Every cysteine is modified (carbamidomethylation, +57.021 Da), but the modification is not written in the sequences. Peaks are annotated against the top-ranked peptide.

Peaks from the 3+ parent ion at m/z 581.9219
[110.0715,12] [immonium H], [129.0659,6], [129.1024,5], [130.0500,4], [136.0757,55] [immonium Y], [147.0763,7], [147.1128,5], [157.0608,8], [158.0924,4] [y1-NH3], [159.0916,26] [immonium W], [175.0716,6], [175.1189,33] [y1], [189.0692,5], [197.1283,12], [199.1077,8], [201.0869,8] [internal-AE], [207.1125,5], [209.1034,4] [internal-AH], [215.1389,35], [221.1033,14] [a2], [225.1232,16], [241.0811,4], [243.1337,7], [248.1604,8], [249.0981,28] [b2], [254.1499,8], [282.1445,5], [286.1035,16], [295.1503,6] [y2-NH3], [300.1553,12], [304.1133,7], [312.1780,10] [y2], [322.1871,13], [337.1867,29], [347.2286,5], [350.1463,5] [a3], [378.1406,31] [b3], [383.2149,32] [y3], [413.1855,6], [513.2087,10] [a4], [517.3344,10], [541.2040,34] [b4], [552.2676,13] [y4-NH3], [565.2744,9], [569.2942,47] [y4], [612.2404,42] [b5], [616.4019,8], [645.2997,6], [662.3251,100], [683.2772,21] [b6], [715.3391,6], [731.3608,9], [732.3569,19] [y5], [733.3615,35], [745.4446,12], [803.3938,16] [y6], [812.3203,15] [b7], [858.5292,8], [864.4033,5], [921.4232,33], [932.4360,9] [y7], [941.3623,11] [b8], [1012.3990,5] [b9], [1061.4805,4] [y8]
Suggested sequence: (-17.03)-QHEYAAEEAYWAHR
Confidence in the match: secure, 99%
Close rivals: n/a
Chemical formula: C79H102N22O24; Calculated monoisotopic mass: 1742.7437 Da; Cleavages seen: 12 of 13; Neutral mass: 1742.744 Da; Stretches of unproven order: Q1-H2

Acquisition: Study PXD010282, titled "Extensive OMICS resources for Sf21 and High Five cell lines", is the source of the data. The study's record names Spodoptera frugiperda and Trichoplusia ni. Experimental condition: strain: Sf21; material: cells; extract: tryptic peptides, high pH reversed-phase prefractionated; method: MaxQuant Andromeda peak list, HCD FTMS. Digestion was done with trypsin. Note that fragments of known charge are reported as if singly charged.